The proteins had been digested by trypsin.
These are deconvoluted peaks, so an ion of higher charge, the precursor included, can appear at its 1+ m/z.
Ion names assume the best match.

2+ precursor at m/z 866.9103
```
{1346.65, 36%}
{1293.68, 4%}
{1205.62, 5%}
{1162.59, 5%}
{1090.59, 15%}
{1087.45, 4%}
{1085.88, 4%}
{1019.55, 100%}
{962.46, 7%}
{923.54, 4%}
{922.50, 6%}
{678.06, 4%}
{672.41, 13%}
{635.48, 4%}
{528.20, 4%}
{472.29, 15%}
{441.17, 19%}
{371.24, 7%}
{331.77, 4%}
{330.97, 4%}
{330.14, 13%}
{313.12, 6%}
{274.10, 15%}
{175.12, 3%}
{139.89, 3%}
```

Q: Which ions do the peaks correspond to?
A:
* 175.12 = y1
* 371.24 = y3
* 472.29 = y4
* 672.41 = y6
* 922.50 = y8
* 1019.55 = y9
* 1090.59 = y10
* 1205.62 = y11
* 313.12 = b3
* 441.17 = b4
* 528.20 = b5
* 274.10 = internal SDA
* 330.14 = internal SNQ

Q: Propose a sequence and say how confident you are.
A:
* [Gln->pyro-Glu]-QSNQSDAPSYTVTPVR	99%